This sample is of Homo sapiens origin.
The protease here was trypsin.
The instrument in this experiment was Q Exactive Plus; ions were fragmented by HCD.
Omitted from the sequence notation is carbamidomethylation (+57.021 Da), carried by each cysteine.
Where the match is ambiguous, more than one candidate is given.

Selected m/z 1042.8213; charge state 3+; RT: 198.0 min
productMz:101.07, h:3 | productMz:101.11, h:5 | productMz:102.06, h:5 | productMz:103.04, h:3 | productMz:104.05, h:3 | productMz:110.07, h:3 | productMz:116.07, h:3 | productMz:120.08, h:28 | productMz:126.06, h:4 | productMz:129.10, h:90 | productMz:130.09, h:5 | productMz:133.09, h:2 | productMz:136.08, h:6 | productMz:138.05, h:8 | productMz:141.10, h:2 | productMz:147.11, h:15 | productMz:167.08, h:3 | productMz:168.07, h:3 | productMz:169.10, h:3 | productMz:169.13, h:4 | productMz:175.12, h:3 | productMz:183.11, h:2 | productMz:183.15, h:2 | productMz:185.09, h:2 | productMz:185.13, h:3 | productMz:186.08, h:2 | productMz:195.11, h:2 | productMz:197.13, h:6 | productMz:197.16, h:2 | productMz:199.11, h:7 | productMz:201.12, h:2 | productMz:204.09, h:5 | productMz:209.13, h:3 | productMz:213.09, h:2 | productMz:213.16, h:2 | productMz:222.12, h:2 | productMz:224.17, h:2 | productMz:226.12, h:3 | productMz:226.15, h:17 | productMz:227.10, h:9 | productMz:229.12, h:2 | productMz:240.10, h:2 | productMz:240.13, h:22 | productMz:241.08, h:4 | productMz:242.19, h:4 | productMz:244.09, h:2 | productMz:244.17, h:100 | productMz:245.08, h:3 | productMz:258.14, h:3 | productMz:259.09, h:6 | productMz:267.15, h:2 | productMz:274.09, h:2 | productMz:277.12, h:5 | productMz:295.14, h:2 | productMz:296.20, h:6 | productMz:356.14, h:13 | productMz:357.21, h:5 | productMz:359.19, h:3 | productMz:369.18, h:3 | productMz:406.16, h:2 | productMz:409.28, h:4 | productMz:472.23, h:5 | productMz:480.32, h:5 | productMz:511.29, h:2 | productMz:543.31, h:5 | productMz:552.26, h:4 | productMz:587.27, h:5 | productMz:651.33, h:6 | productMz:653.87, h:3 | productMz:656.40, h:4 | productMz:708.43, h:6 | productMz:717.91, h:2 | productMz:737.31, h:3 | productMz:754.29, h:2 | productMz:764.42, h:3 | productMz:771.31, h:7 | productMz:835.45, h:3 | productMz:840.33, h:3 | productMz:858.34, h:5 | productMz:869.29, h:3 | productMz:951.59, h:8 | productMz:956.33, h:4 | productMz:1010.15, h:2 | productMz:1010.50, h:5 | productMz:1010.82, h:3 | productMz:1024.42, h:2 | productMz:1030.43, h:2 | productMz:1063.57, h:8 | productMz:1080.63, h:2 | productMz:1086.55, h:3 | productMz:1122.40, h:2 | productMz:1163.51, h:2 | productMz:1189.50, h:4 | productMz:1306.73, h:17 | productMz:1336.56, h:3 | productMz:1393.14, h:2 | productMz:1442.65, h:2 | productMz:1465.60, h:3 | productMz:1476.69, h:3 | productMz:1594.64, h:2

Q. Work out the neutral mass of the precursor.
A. By the relation M = (m/z − 1.00728) × 3, M is 3125.442 Da.

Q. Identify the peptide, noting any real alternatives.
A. KLDDDS(ph)DSPSFFEEKPEEPVVLALDPK, fairly high, 85% or KLDDDSDS(ph)PSFFEEKPEEPVVLALDPK, very low, 15%
Too few site-determining ions to place the modification firmly.

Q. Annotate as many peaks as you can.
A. a1+ at 101.11, immonium E at 102.06, immonium F at 120.08, y1-H2O+ at 129.10, y1-NH3+ at 130.09, y1+ at 147.11, internal SP-H2O at 167.08, internal PV-CO at 169.13, internal SP at 185.09, internal LA at 185.13, internal PV at 197.13, internal PE-CO at 199.11, internal LD-CO at 201.12, internal DP at 213.09, internal VL at 213.16, b2-H2O+ at 224.17, y2-H2O+ at 226.15, internal PE at 227.10, internal LD at 229.12, internal EK-H2O at 240.13, internal EE-H2O at 241.08, b2+ at 242.19, y2+ at 244.17, internal EK at 258.14, internal EE at 259.09, internal FF-CO at 267.15, internal FE at 277.12, internal FF at 295.14, internal PVV at 296.20, internal PEE at 356.14, b3+ at 357.21, y3+ at 359.19, internal FEE at 406.16, internal PVVL at 409.28, internal PVVLA at 480.32, y5+ at 543.31, internal PEEPV at 552.26, b5+ at 587.27, internal PEEPVV at 651.33, y12++ at 653.87, y6+ at 656.40, y13++ at 717.91, internal PSFFEE at 737.31, b7-H3PO4+ at 771.31, b8-H3PO4+ at 858.34, b7+ at 869.29, y9+ at 951.59, b8+ at 956.33, p-H3PO4+++ at 1010.15, y10+ at 1080.63, b10-H2O+ at 1122.40, b11-H3PO4+ at 1189.50, y12+ at 1306.73, b12-H3PO4+ at 1336.56, b13-H3PO4+ at 1465.60, b14-H3PO4+ at 1594.64

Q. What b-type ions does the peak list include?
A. b2, b3, b5, b7 and b8.

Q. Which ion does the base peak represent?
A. m/z 244.17: y2+, the last 2 residues (PK), charge 1+.